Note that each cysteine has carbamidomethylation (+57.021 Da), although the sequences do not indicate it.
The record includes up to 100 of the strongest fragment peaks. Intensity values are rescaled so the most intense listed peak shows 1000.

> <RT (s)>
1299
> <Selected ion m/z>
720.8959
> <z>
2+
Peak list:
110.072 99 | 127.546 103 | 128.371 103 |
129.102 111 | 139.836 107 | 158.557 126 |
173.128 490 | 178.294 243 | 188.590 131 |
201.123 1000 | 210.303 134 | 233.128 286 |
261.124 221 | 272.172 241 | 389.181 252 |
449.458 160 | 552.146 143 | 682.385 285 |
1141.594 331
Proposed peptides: {"TVVPYQAPLAEPR": "90%"}
Mods: none
Monoisotopic mass: 1439.7773 Da
Matched intensity: 68%
Residues whose order the peaks leave open: T1-V2, P4-A7, P8-E11, P12-R13
Peaks accounted for: b2 = 201.123, a2 = 173.128, y10 = 1141.594, PY-CO internal = 233.128, y6 = 682.385, PYQ internal = 389.181, y2 = 272.172, PY internal = 261.124

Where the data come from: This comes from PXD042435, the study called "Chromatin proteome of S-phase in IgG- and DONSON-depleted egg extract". Taxonomy: Xenopus laevis. The sample: material: egg extract replicating chromatin; fraction: band 04. Proteins were digested with trypsin. The data come from Orbitrap Fusion Lumos.